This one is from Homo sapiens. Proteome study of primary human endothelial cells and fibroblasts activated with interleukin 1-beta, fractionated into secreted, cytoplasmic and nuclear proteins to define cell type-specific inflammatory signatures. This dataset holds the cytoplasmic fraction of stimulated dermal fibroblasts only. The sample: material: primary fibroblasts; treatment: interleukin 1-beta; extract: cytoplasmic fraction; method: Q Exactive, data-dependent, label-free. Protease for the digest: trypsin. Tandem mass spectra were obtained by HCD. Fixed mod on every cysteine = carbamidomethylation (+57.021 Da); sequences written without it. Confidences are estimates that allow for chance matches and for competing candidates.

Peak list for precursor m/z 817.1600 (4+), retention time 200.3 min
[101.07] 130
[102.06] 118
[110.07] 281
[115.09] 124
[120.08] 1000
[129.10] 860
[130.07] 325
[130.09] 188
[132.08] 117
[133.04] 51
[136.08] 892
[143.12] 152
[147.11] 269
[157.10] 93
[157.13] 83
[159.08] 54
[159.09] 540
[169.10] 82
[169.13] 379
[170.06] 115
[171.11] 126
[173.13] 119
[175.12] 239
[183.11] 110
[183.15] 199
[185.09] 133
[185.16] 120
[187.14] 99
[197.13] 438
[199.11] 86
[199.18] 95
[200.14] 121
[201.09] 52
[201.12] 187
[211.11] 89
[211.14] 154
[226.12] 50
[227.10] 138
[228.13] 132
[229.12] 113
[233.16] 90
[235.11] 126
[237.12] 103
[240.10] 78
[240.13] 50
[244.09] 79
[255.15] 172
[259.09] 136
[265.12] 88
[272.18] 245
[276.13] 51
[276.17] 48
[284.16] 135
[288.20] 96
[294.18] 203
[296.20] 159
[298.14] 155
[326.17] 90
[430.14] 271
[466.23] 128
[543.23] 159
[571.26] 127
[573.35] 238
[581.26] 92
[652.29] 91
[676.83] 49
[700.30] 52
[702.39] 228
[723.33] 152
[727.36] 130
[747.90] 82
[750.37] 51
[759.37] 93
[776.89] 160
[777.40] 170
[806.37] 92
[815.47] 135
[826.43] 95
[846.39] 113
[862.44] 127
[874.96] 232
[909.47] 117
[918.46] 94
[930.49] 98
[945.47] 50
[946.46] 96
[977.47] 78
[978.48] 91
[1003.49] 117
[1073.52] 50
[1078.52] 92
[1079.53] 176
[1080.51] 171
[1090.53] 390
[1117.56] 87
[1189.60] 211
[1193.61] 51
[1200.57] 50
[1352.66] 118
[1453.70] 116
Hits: {"WLKKEPEAFDWSPVVTYVCDLEGNRVK": 0.90}
PTMs: only the fixed ones | Error: -5.2 ppm | Matched intensity: 46% | From protein: Nicotinamide N-methyltransferase (NNMT, P40261) | Protein positions: 97-123 | Organism: Homo sapiens | Neutral mass: 3264.611 Da | Residues whose order the peaks leave open: W1-W11, G23-V26
Assigned peaks:
102.06 → E immonium
120.08 → F immonium
129.10 → y1-H2O
130.09 → y1-NH3
133.04 → C(cam) immonium
136.08 → Y immonium
147.11 → y1
159.09 → W immonium
272.18 → a2
284.16 → internal SPV
296.20 → internal PVV
298.14 → internal PEA
573.35 → y5
676.83 → y11^2
702.39 → y6
727.36 → y12^2
750.37 → b12-H2O^2
759.37 → b12^2
776.89 → y13^2
777.40 → y13^2 13C
815.47 → y7
826.43 → y14^2
874.96 → y15^2
909.47 → y16-H2O^2
918.46 → y16^2
930.49 → y8
1073.52 → y9-NH3
1090.53 → y9
1189.60 → y10
1352.66 → y11
1453.70 → y12